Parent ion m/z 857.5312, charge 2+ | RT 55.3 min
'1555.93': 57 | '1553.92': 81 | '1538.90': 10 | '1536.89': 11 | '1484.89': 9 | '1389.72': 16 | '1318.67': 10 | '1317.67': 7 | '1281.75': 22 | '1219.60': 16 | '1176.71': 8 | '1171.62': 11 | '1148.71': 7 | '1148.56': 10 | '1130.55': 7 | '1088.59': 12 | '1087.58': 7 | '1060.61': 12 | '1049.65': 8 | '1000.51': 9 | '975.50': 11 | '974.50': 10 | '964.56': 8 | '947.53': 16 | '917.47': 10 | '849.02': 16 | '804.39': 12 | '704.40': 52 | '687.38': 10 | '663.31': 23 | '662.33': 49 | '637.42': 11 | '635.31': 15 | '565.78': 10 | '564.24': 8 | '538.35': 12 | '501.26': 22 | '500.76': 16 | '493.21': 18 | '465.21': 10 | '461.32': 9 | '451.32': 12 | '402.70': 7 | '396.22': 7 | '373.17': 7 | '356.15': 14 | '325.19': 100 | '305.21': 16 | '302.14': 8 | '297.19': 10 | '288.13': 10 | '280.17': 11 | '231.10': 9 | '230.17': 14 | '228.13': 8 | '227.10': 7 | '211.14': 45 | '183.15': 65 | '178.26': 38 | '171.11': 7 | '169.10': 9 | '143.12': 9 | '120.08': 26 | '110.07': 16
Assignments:
451.32 y1 +K(tmtpro)
538.35 y2 +S
637.42 y3 +V
461.32 b1 +(tmtpro)-R
704.40 b3 +QD
964.56 b5 +LF
1176.71 b7 +IV
687.38 b3-NH3
947.53 b5-NH3
1060.61 b6-NH3
1148.71 a7
849.02 precursor-NH3²⁺
120.08 Imm-F
305.21 whole tag
Sequence: (tmtpro)-RQDLFIVSK(tmtpro) 99%
Modified residues: a TMTpro tag on the N-terminus and a TMTpro tag on K9 | Elemental formula: C66[13C]14H134N16[15N]4O20 | Theoretical neutral mass: 1713.0434 Da | Mass error: +2.6 ppm | Backbone bonds with an ion: 6 of 8 | Observed mass: 1713.048 Da | Order taken from the database: Q2-D3, L4-F5

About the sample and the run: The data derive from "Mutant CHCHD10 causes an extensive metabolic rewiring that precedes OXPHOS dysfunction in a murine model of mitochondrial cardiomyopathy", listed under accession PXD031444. Species of origin: Mus musculus. The sample: material: heart. The digest was prepared with trypsin. Measured on Orbitrap Fusion Lumos (HCD).